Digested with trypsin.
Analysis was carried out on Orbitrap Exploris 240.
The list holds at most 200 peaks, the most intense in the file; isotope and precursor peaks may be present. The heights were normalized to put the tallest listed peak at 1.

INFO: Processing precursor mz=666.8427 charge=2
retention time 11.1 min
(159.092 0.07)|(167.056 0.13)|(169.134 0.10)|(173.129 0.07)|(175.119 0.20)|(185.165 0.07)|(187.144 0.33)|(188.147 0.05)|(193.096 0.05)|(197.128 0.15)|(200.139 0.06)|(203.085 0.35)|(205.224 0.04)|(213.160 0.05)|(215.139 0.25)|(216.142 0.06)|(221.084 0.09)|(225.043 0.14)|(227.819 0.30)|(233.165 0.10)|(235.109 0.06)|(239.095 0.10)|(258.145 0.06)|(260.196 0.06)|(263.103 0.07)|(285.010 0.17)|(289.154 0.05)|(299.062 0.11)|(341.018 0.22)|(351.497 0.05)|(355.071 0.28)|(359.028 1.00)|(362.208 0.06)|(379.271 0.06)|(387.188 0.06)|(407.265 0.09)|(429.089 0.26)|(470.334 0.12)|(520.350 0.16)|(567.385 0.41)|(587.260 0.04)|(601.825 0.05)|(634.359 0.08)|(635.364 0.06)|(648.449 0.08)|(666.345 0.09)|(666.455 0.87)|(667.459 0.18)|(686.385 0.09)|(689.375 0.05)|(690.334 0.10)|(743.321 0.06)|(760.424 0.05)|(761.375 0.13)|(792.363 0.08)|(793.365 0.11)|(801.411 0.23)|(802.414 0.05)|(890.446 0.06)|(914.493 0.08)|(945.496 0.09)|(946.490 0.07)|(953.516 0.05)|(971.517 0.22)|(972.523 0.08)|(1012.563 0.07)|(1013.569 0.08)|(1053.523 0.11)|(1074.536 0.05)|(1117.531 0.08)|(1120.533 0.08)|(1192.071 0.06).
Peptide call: FDVGIDSEVPVR - 90%
Modifications: none
Elemental formula: C59H93N15O20
Monoisotopic mass: 1331.6721 Da
Precursor error: -1.0 ppm
Precursor neutral mass: 1331.671 Da
Order not fixed by the main ion series: F1-D2, S7-V11
Fragment assignments:
175.119: y1
686.385: y6
801.411: y7
914.493: y8
971.517: y9
263.103: b2
235.109: a2
802.414: y7+i
972.523: y9+i